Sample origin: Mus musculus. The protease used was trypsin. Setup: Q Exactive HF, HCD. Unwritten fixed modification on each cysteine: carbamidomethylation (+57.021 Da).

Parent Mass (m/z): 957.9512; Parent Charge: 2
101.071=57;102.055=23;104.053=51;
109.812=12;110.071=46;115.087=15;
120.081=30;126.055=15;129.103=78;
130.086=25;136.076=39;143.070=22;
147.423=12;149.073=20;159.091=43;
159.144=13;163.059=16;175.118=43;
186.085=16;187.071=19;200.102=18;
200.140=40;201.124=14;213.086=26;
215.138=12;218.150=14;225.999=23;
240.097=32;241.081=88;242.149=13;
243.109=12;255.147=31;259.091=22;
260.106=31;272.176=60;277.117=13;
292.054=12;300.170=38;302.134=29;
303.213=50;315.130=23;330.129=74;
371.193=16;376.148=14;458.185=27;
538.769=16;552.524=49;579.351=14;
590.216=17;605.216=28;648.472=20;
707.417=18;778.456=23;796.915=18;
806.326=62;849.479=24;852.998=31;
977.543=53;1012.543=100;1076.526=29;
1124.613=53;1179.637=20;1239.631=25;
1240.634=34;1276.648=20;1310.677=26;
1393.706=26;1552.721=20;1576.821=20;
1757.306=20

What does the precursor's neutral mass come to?
1913.888 Da, where the mass equals 2 times (m/z − 1.00728).

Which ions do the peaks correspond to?
y2	303.21
y4	579.35
y5	707.42
y6	778.46
y7	849.48
y9	977.54
y10	1124.61
y11	1239.63
y12	1310.68
b2	259.09
b3	330.13
b4	458.19
b5	605.22
y1-H2O	129.10
y1-NH3	130.09
y13-CH4SO	1393.71
b2-H2O	241.08
a3	302.13
int. GAA	200.10
int. DAQ	315.13
immonium Q	101.07
immonium M	104.05
immonium F	120.08
immonium Y	136.08
y11 isotope	1240.63

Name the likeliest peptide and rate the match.
[Acetyl]-TDAQM[Oxidation]ADFGAAAQYLRK
Confidence in the match: very high, 99%